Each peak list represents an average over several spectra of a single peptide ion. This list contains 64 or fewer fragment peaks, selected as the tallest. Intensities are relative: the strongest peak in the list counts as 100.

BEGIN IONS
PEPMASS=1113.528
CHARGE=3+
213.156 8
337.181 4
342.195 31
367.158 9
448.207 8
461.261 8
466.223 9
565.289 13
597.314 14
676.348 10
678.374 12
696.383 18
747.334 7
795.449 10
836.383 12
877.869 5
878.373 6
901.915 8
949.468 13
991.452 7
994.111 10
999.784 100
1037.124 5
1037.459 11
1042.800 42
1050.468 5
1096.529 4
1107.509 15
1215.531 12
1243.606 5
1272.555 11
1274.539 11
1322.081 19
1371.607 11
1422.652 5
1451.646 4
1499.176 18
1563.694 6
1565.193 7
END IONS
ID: IVEPGTVVDSEIC[Carbamidomethyl]HPAEFDFFLC[Carbamidomethyl]SQSGGIK [very likely, 90%]
PTMs: carbamidomethylation on C13 and carbamidomethylation on C23
Monoisotopic mass: 3337.5635 Da
Bonds covered: 13 of 29
Peak assignments:
999.784 y27+++
1042.800 y28+++
342.195 b3
1322.081 y23++
696.383 b7
1499.176 y27++
1107.509 prec-H2O+++
597.314 b6
949.468 y9
836.383 y8
678.374 b7-H2O
1371.607 y24++
1272.555 y22++
676.348 y7
795.449 b8
466.223 y9-H2O++
461.261 y5
901.915 y16++
213.156 b2
1563.694 y28++
1050.468 y18++
1243.606 y11
1096.529 y10

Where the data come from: Origin (species): Zea mays. The fragments were produced by CID.